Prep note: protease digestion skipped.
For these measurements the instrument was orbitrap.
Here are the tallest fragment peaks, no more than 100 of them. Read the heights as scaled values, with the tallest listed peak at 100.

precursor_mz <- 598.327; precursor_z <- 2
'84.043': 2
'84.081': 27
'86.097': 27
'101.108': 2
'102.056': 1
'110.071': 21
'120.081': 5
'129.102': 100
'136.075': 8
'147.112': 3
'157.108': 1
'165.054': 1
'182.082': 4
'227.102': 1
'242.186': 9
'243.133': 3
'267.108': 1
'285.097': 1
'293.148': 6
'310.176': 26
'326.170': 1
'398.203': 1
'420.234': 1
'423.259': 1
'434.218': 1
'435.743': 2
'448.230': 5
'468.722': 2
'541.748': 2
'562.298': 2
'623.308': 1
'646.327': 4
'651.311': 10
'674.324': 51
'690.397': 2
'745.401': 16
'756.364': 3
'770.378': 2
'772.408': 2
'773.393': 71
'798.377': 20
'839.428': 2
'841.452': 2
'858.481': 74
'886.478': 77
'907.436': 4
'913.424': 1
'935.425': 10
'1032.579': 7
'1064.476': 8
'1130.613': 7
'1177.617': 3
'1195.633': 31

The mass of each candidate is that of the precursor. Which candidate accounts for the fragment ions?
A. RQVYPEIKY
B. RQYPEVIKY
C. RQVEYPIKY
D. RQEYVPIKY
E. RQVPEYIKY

B - RQYPEVIKY. The matched b and y ions number 5 for A, 7 for B, 5 for C, 5 for D and 5 for E.

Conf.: secure, 99%
Fragment annotation: 886.478 b7; 858.481 a7; 773.393 b6; 674.324 b5; 84.081 imm(K-NH3); 86.097 imm(L/I); 310.176 y2; 745.401 a6; 242.186 int. IK; 136.075 imm(Y); 293.148 y2-NH3; 448.230 b3; 182.082 y1; 646.327 a5; 756.364 b6-NH3; 101.108 imm(K); 84.043 imm(E-H2O); 423.259 y3; 420.234 a3; 227.102 int. PE; 326.170 int. PEV; 102.056 imm(E)